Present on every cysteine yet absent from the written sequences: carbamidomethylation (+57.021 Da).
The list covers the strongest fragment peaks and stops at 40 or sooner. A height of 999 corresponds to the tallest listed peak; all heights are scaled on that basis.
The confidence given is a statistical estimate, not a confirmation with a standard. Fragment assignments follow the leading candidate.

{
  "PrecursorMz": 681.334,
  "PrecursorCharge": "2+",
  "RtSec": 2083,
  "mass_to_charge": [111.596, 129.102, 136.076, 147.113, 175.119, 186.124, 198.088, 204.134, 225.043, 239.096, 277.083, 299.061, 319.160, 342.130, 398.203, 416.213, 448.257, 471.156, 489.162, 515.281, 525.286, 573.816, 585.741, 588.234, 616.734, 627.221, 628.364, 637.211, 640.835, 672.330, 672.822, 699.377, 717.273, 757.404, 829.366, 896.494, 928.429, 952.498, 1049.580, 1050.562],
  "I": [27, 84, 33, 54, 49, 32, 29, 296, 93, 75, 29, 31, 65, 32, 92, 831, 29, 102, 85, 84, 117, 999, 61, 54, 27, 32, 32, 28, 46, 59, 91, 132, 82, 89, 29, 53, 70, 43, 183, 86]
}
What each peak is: 147.11 (y1), 204.13 (y2), 319.16 (y3), 416.21 (y4), 515.28 (y5), 628.36 (y6), 757.40 (y7), 129.10 (y1-H2O), 186.12 (y2-H2O), 398.20 (y4-H2O), 342.13 (b3-NH3), 489.16 (b4-NH3), 588.23 (b5-NH3), 717.27 (b6-NH3), 829.37 (b7-H2O), 672.33 (precursor-H2O(2+)), 672.82 (precursor-NH3(2+)), 277.08 (internal-EM[Oxidation])
Rank 1: QTEM[Oxidation]VELVPN[Deamidated]GK - very high, 99%
Elemental formula: C57H96N14O22S; Monoisotopic mass: 1360.6544 Da; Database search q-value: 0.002; Protein: Sodium-coupled neutral amino acid transporter 3 (Slc38a3, Q9DCP2); Taxon: Mus musculus; Stretches of unproven order: Q1-V5

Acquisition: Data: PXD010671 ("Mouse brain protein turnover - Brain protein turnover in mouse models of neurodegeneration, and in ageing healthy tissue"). Sampled organism(s): Mus musculus. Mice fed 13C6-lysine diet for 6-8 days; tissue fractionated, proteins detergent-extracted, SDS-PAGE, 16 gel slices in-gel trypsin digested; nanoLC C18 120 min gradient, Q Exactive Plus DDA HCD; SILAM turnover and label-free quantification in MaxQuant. Conditions of this sample: medium: heavy lysine (13C6-lysine) diet. Proteins were cut into peptides with trypsin. Fragmentation | HCD.